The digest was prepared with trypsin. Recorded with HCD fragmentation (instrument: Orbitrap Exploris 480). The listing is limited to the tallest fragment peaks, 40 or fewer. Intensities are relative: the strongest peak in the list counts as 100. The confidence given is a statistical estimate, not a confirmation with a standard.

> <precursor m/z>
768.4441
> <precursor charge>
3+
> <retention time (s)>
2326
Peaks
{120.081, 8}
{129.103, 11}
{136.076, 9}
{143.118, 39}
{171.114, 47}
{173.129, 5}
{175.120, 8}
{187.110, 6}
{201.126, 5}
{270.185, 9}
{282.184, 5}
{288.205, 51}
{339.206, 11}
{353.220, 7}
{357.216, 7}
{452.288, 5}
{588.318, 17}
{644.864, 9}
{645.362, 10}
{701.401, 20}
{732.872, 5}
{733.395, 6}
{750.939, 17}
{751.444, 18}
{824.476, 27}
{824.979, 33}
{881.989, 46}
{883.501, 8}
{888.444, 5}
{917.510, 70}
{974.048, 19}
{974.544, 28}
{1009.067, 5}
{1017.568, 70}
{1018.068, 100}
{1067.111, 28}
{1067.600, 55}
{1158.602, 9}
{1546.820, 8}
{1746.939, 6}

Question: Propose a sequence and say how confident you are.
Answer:
- AVVSLADFVLIPTRPSPHDLR	90%

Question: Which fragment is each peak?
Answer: {"120.081": "Imm-F", "143.118": "a2", "171.114": "b2", "173.129": "int(SL-28)", "175.120": "y1", "187.110": "int(VS)", "201.126": "int(SL)", "270.185": "b3", "288.205": "y2", "339.206": "b4-18", "357.216": "b4", "452.288": "b5-18", "588.318": "y10^2", "644.864": "y11^2", "645.362": "y11^2 M+1", "701.401": "y12^2", "750.939": "y13^2", "751.444": "y13^2 M+1", "824.476": "y14^2", "824.979": "b16-18^2", "881.989": "y15^2", "917.510": "y16^2", "974.048": "y17^2", "974.544": "y17^2 M+1", "1017.568": "y18^2", "1018.068": "y18^2 M+1", "1067.111": "y19^2", "1158.602": "y10-17"}